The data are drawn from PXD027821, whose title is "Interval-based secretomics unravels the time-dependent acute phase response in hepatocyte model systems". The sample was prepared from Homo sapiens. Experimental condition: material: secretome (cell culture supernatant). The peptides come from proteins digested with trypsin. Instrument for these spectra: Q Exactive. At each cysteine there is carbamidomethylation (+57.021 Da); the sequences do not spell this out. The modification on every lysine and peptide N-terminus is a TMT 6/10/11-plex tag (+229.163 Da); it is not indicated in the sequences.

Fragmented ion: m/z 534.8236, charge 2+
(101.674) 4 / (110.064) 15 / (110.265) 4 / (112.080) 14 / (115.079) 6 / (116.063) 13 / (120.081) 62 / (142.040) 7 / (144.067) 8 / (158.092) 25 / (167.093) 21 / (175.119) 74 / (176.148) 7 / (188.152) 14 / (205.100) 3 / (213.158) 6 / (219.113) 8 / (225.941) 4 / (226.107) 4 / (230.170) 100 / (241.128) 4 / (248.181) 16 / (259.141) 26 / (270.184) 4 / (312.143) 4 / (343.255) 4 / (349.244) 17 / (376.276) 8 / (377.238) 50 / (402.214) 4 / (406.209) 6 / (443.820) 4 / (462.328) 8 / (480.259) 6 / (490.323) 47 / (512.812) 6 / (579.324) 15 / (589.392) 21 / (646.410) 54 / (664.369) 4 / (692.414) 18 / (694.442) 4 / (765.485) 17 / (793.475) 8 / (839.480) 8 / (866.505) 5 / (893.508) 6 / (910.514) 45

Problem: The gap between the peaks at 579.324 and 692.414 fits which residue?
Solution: Subtraction gives 113.090, which matches the residue mass of leucine or isoleucine (L/I) (113.084).

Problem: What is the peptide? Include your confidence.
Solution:
1. FIVGFTR	0.99

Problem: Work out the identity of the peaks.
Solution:
Imm-F	120.081
y1-NH3	158.092
y1	175.119
internal-IV	213.158
whole tag	230.170
y2-NH3	259.141
a1	349.244
b1	377.238
y3-NH3	406.209
a2	462.328
y4	480.259
b2	490.323
y5	579.324
b3	589.392
b4	646.410
y6	692.414
a5	765.485
b5	793.475

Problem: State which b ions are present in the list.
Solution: b1, b2, b3, b4 and b5.